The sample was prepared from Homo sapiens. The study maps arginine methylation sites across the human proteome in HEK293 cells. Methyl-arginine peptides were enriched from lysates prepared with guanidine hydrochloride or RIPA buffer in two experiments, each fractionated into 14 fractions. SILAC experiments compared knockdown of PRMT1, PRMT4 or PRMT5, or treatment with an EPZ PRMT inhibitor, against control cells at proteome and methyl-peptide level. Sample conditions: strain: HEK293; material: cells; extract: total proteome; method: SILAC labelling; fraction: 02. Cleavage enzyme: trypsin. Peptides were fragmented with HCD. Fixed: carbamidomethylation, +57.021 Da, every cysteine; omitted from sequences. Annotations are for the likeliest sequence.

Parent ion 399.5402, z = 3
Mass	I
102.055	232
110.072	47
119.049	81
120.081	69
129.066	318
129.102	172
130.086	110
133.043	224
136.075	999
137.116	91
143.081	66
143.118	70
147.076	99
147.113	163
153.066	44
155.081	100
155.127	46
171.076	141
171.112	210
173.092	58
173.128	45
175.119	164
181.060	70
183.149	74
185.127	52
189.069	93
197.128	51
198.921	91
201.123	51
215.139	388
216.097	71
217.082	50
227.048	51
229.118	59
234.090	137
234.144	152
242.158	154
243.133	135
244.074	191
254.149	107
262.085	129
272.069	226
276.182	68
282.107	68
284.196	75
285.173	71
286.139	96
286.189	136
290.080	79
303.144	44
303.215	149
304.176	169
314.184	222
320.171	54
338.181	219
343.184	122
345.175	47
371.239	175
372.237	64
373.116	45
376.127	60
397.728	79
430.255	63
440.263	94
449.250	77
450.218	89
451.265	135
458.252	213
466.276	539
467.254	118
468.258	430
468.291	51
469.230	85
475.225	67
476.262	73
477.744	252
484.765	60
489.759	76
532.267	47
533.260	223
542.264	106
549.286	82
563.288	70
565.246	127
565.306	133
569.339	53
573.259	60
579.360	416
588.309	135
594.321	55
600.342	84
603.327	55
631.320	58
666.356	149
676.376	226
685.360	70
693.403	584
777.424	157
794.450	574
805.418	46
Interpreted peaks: 147.113 [y1 +K], 303.215 [y2 +R], 466.276 [y3 +Y], 579.360 [y4 +L], 693.403 [y5 +N], 794.450 [y6 +T], 397.728 [y6++], 477.744 [y7++ +C], 542.264 [y8++ +E], 243.133 [b2 +LE], 129.102 [y1-H2O], 130.086 [y1-NH3], 286.189 [y2-NH3], 449.250 [y3-NH3], 676.376 [y5-NH3], 777.424 [y6-NH3], 469.230 [y7-NH3++], 533.260 [y8-H2O++], 215.139 [a2], 376.127 [int(CTN)], 102.055 [E immonium], 133.043 [C(cam) immonium], 136.075 [Y immonium]
Top hit: LECTNLYRK - 99%
Modified residues: only the fixed ones; Chemical formula: C51H85N15O16S; Theoretical neutral mass: 1195.6019 Da; Matched intensity: 44%; Bonds covered: 8 of 8; Protein's organism: Homo sapiens; Neutral mass: 1195.599 Da; Stretches of unproven order: none